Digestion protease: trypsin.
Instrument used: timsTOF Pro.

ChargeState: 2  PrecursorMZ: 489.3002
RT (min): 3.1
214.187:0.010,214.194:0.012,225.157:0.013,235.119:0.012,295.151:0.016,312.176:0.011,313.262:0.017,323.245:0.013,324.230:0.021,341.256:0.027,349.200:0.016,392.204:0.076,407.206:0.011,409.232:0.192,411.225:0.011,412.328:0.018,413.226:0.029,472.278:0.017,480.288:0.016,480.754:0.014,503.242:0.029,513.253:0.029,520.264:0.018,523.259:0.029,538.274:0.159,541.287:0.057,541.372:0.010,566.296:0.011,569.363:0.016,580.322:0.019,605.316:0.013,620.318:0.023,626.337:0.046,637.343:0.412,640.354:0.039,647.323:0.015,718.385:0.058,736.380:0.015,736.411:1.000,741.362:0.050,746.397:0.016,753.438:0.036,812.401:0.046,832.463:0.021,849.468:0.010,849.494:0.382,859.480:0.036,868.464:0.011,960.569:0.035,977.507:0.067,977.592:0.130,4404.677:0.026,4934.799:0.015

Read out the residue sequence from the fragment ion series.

The precursor is at m/z 489.3002, its charge is 2+, and its neutral mass is 976.586 Da.

The y ions, taken from the C-terminus, build up from water plus a proton (19.018):
y2 312.176: +293.158 = a gap that fits H + R (order open)
y3 409.232: +97.056 = P
y4 538.274: +129.042 = E
y5 637.343: +99.069 = V
y6 736.411: +99.068 = V
y7 849.494: +113.083 = L/I
Delta mass, final y ion to intact peptide (MH+): 128.10 = K

With a proton (1.007) as the starting point, the b ladder from the N-terminus reads:
b(n) 341.256: +340.249 = a gap, not read here
b(n) 569.363: +228.107 = a gap that fits D + L/I, or E + V, or M + P (order open)
Last b ion to whole peptide (MH+, less water): 390.22 = a gap, not read here

These singly charged ions give only part of the sequence: KLVVEP[293.158 Da]. L is written for L/I.

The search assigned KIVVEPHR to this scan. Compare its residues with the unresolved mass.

293.158 Da is HR, whose residues add up to 293.160.
Total: 976.582 Da calculated, 976.586 Da from the precursor.

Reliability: very strong
Annotated peaks:
mz,ion
214.19,a2
225.16,b2-NH3
235.12,int. PH
295.15,y2-NH3
312.18,y2
313.26,a3
323.25,b3-H2O
324.23,b3-NH3
341.26,b3
392.20,y3-NH3
409.23,y3
480.29,precursor-H2O^2+
520.26,y4-H2O
538.27,y4
541.37,a5
569.36,b5
620.32,y5-NH3
637.34,y5
736.41,y6
832.46,y7-NH3
849.49,y7
977.59,precursor